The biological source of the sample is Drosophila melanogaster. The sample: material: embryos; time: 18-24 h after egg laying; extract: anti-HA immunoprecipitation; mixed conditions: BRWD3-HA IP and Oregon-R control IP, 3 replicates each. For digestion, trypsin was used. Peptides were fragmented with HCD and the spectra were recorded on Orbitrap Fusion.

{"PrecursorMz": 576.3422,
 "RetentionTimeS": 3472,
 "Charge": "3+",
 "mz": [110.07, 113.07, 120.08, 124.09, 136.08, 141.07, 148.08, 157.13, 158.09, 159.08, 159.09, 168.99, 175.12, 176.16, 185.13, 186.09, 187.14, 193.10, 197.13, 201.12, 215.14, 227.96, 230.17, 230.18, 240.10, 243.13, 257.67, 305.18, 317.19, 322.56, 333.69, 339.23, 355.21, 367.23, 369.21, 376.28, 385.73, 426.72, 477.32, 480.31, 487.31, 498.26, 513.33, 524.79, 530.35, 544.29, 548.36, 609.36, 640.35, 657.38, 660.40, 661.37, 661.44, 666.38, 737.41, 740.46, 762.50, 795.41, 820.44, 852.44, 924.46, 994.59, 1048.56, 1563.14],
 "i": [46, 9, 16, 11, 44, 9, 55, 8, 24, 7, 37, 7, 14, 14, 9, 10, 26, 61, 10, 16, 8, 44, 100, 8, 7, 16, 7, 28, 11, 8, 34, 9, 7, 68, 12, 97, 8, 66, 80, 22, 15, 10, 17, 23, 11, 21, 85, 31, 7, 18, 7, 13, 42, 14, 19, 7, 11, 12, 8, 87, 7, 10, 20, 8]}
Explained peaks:
H immonium 110.07
int(LA-CO) 157.13
int(LA) 185.13
int(LT-CO) 187.14
int(LT-H2O) 197.13
int(LT) 215.14
whole tag 230.17
int(LE) 243.13
b3++ 305.18
b4++ 333.69
a1+ 339.23
b1+ 367.23
b5++ 369.21
y1+ 376.28
b6++ 426.72
y2+ 477.32
b2+ 480.31
b8-H2O++ 524.79
y3-H2O+ 530.35
y3+ 548.36
b3+ 609.36
y4+ 661.44
b4+ 666.38
b5+ 737.41
y5+ 762.50
b6+ 852.44
b8-H2O+ 1048.56
Rank 1: (+229.16)-HLEGADLTLATK(+229.16)
Match confidence: high, 99%
Not ruled out: nothing close
Chemical formula: C71[13C]8H133N17[15N]2O23
Monoisotopic mass: 1726.0031 Da
Mass error: +1.0 ppm
Matched intensity: 62%
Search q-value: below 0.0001
Protein: Serpin, putative (nec, Q9U5W7)